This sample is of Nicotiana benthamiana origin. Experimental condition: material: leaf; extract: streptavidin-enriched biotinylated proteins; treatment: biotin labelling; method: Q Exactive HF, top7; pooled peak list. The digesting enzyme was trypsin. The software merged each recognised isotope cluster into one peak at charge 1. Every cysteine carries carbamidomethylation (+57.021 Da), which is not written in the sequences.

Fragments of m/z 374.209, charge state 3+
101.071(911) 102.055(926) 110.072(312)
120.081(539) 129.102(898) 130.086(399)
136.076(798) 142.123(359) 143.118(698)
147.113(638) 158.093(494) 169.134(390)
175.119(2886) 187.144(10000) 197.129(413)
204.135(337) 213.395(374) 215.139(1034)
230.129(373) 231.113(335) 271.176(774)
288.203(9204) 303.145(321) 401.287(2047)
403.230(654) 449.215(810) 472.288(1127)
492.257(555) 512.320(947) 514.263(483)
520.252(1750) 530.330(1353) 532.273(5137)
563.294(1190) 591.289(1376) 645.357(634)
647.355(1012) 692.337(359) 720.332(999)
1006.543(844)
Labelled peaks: 102.055 imm. E, 136.076 imm. Y, 158.093 y1-NH3, 175.119 y1, 271.176 y2-NH3, 288.203 y2, 303.145 b2-NH3, 401.287 y3, 449.215 b3, 492.257 a4, 512.320 y4-H2O, 520.252 b4, 530.330 y4, 563.294 a5, 591.289 b5, 692.337 a6, 720.332 b6
Top candidate: YREAAEIIR (99%)
Modifications: none; Molecular formula: C49H81N15O15; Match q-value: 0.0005; Neutral mass: 1119.605 Da; Residues the ladder does not order: Y1-E3